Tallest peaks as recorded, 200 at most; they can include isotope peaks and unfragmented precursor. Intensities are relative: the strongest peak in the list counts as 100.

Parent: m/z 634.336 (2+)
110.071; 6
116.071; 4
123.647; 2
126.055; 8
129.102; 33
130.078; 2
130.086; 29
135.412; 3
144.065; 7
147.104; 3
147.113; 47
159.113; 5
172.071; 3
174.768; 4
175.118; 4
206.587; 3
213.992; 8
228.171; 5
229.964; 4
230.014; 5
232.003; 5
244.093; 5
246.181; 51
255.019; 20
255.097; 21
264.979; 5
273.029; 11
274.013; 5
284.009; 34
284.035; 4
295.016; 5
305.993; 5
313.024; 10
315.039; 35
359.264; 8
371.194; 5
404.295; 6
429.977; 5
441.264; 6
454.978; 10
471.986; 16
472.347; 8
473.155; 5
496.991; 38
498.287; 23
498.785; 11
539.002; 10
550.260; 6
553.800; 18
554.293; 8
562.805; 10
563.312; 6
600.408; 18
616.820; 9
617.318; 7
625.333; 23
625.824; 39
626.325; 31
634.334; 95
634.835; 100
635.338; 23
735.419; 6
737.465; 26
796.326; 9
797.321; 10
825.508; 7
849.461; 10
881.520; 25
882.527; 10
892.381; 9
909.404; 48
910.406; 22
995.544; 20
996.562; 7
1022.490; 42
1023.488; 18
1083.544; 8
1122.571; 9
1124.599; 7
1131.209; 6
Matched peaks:
| m/z | ion |
|---|---|
| 110.071 | imm(H) |
| 116.071 | a1 |
| 129.102 | y1-H2O |
| 130.086 | y1-NH3 |
| 144.065 | b1 |
| 147.113 | y1 |
| 172.071 | NG internal |
| 228.171 | y2-H2O |
| 244.093 | EN internal |
| 246.181 | y2 |
| 255.097 | b2-H2O |
| 359.264 | y3 |
| 441.264 | y8 2+ |
| 472.347 | y4 |
| 498.287 | y9 2+ |
| 498.785 | y9 2+ 13C |
| 553.800 | y10-H2O 2+ |
| 554.293 | y10-NH3 2+ |
| 562.805 | y10 2+ |
| 563.312 | y10 2+ 13C |
| 600.408 | y5 |
| 625.333 | parent-H2O 2+ |
| 625.824 | parent-NH3 2+ |
| 626.325 | parent-NH3 2+ 13C |
| 634.334 | parent 2+ |
| 634.835 | parent 2+ 13C |
| 635.338 | parent 2+ 13C2 |
| 737.465 | y6 |
| 796.326 | b7 |
| 881.520 | y8 |
| 882.527 | y8 13C |
| 892.381 | b8-NH3 |
| 909.404 | b8 |
| 910.406 | b8 13C |
| 1022.490 | b9 |
| 1023.488 | b9 13C |
| 1124.599 | y10 |
Interpretation: (+42.01)-TENGSHQLIVK 0.99
Modified residues: acetylation on the N-terminus; Molecular formula: C54H90N16O19; Calculated mass: 1266.6568 Da; Share of listed intensity explained: 69%; Bond coverage: 9 of 10

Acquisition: Organism(s): Homo sapiens. Fragmentation technique: HCD.